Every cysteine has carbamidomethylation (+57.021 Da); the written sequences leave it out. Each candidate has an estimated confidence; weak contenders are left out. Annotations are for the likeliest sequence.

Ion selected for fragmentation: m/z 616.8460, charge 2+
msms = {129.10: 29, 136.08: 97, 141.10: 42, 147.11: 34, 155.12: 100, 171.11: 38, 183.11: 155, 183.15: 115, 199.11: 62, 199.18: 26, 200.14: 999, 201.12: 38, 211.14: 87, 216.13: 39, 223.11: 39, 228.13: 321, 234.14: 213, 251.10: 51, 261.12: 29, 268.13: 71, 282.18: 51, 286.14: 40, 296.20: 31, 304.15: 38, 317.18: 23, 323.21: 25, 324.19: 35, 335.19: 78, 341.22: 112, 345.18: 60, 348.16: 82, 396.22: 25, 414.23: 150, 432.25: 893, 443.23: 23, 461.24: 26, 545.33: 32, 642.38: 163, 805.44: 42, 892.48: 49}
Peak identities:
* 147.11 = y1
* 234.14 = y2
* 335.19 = y3
* 432.25 = y4
* 545.33 = y5
* 642.38 = y6
* 805.44 = y7
* 892.48 = y8
* 228.13 = b2
* 341.22 = b3
* 129.10 = y1-H2O
* 216.13 = y2-H2O
* 317.18 = y3-H2O
* 414.23 = y4-H2O
* 323.21 = b3-H2O
* 324.19 = b3-NH3
* 200.14 = a2
* 171.11 = internal PT-CO
* 183.11 = internal IS-H2O
* 183.15 = internal PI-CO
* 199.11 = internal PT
* 201.12 = internal IS
* 211.14 = internal PI
* 223.11 = internal SY-CO
* 251.10 = internal SY
* 261.12 = internal YP
* 268.13 = internal PTS-H2O
* 286.14 = internal PTS
* 348.16 = internal SYP
* 461.24 = internal ISYP
* 136.08 = imm Y
Call: NLISYPIPTSK
Certainty: confident
Formula: C57H93N13O17 | Calculated mass: 1231.6812 Da | Explained intensity: 91% | Bonds covered: 9 of 10 | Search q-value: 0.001 | Precursor neutral mass: 1231.677 Da

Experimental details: Sample source (organism): Arabidopsis thaliana. Experimental condition: material: flowers; genotype: ILP1-GFP transgenic; treatment: pull-down with ILP1-GFP bait; extract: GFP-Trap immunoprecipitate. Digestion enzyme: trypsin. Spectra from LTQ Orbitrap Elite, fragmentation method HCD.